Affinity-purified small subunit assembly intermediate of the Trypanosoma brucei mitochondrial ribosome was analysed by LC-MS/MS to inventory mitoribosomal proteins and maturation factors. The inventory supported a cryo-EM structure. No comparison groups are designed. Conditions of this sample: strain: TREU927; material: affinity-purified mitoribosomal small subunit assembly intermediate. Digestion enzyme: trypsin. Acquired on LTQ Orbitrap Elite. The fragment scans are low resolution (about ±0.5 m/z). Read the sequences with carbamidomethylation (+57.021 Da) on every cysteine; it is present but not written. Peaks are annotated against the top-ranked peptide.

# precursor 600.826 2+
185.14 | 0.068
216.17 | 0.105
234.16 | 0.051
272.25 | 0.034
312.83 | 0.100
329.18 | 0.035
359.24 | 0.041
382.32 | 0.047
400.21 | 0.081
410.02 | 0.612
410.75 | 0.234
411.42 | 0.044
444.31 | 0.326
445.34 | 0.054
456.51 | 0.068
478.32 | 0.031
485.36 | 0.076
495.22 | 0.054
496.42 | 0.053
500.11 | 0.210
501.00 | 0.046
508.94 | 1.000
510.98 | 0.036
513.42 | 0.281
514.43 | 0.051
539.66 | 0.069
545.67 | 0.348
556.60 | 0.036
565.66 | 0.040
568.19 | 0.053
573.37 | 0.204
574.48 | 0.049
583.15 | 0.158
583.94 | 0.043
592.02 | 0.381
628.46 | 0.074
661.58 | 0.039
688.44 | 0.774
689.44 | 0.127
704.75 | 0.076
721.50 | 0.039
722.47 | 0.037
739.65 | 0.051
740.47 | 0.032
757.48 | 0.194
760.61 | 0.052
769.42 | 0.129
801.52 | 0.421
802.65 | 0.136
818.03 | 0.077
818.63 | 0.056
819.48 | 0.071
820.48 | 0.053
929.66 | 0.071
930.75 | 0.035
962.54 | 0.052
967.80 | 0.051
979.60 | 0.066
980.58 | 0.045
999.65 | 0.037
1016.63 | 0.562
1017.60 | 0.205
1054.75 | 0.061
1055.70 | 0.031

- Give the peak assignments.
  y2+ +SK 234.16, y4+ +PL 444.31, y5+ +E 573.37, y6+ +D 688.44, y7+ +L 801.52, y8+ +Q 929.66, y9+ +S 1016.63, y9++ 508.94, b2+ +AI 185.14, b3+ +S 272.25, b4+ +Q 400.21, b5+ +L 513.42, b6+ +D 628.46, b7+ +E 757.48, b10+ +PLS 1054.75, y2-H2O+ 216.17, y9-NH3+ 999.65, y9-H2O++ 500.11, b4-H2O+ 382.32, a5+ 485.36, parent-H2O++ 592.02, y4+ iso1 445.34, b5+ iso1 514.43, y5+ iso1 574.48, y6+ iso1 689.44, y7+ iso1 802.65, y8+ iso1 930.75, y9+ iso1 1017.60, b10+ iso1 1055.70

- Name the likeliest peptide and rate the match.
  AISQLDEPLSK (very strong, 99%)

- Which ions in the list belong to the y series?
  y2, y4, y5, y6, y7, y8 and y9.

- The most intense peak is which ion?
  The ion observed at m/z 508.94 is y9++. It represents the last 9 residues (SQLDEPLSK), charge 2+.

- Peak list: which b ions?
  b2, b3, b4, b5, b6, b7 and b10.

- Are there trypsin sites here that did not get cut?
  Count: 0.